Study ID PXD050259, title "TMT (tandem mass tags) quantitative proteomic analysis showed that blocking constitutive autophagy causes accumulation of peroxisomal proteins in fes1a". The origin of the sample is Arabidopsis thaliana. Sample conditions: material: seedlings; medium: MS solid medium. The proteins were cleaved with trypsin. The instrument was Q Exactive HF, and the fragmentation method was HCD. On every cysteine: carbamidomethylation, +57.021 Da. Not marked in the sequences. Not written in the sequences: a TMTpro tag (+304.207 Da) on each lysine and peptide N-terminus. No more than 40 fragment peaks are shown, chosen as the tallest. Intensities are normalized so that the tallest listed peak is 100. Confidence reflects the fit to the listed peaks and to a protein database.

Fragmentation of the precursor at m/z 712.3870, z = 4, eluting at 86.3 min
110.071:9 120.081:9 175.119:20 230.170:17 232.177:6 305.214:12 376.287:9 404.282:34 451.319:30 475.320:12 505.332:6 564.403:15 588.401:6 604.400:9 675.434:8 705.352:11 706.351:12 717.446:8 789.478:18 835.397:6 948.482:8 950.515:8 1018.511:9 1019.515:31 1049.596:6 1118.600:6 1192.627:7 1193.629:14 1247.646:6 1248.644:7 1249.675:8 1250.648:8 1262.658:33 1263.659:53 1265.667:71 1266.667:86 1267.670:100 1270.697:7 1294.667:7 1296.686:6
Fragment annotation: imm(F) (120.081) | intact tag (305.214) | a1 (376.287) | b1 (404.282) | y1 (451.319) | b2 (505.332) | y2 (564.403) | b3 (604.400) | b4 (675.434) | b5 (789.478)
Peptide matches:
1. VTVANVESGGEFTVSSADDILK, probability 90%
Calculated mass: 2845.5206 Da
Precursor mass error: -0.6 ppm
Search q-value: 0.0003
Neutral mass: 2845.519 Da